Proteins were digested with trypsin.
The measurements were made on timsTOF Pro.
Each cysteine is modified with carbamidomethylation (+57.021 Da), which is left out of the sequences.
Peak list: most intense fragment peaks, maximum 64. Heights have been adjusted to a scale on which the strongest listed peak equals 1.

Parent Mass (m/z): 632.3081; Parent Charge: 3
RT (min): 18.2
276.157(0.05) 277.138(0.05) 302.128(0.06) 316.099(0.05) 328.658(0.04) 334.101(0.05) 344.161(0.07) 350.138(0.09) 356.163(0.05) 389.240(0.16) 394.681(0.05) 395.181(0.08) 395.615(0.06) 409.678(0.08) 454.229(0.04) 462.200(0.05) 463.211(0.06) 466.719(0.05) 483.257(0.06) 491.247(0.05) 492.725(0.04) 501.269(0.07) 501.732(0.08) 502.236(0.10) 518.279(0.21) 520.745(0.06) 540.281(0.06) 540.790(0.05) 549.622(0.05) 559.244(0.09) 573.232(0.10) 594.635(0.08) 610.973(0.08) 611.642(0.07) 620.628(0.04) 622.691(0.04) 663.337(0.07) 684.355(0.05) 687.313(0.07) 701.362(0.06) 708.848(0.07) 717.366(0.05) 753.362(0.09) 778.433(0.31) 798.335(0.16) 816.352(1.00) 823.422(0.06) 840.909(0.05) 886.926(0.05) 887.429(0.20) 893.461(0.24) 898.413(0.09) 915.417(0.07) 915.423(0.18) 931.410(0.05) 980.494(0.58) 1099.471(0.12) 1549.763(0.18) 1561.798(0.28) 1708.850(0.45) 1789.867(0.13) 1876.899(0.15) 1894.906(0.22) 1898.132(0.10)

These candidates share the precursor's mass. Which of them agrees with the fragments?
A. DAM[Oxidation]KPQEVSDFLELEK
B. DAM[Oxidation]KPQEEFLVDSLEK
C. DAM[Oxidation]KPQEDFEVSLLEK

A, i.e. DAM[Oxidation]KPQEVSDFLELEK. Ion matches (b and y): 18 for A, 12 for B and 12 for C.

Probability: 99%
Explained peaks:
mz,ion
276.157,y2
316.099,b3-H2O
334.101,b3
344.161,b6++
389.240,y3
454.229,internal PQEV
462.200,b4
483.257,internal KPQE
492.725,b9-H2O++
501.732,b9++
518.279,y4
540.281,y9++
559.244,b5
610.973,p-CH4SO+++
687.313,b6
708.848,y12-NH3++
717.366,y12++
778.433,y6
798.335,b7-H2O
816.352,b7
887.429,a8
893.461,y7
898.413,b8-NH3
915.423,b8
980.494,y8
1099.471,b10-H2O
1561.798,y13
1708.850,y14
1894.906,p